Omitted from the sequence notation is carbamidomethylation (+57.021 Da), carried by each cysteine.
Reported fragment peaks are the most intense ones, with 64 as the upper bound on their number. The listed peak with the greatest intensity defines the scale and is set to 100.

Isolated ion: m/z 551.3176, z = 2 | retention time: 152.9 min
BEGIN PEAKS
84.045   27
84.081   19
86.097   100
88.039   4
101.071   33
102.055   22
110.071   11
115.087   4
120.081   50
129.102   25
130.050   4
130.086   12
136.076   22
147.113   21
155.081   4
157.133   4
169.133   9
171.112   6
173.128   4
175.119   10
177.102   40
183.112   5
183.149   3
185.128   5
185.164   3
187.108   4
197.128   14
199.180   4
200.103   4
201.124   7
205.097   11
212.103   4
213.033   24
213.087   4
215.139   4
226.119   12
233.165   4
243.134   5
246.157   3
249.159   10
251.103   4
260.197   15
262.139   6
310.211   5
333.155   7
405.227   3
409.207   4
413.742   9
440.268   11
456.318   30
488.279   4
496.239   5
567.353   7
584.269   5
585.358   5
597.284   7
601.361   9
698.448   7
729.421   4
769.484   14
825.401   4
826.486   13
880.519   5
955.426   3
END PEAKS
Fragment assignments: 84.05 immonium E-H2O, 84.08 immonium K-NH3, 86.10 immonium L/I, 101.07 immonium Q, 102.06 immonium E, 120.08 immonium F, 129.10 y1-H2O, 130.09 y1-NH3, 147.11 y1, 157.13 int(AL-CO), 169.13 int(PV-CO), 177.10 a2, 185.13 int(AL), 197.13 int(PV), 200.10 int(QA), 205.10 b2, 215.14 int(LE-CO), 243.13 int(LE), 260.20 y2, 310.21 int(PVL), 333.16 b3, 440.27 y8-H2O++, 456.32 y4, 567.35 y5-H2O, 585.36 y5, 698.45 y6, 769.48 y7, 880.52 y8-NH3
Best match: GFQALEPVLK
Probability: 99%
Other candidates: none close
Modifications: none
Monoisotopic mass: 1100.6230 Da
Precursor error: -2.1 ppm
Matched intensity: 69%
Precursor neutral mass: 1100.621 Da
Order not shown by the fragments: G1-F2, P7-V8

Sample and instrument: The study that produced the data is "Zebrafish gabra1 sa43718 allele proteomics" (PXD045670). The sample under study is from Danio rerio. Recorded for this sample: material: whole brain homogenate. Cleaved with trypsin. Acquisition instrument: Q Exactive.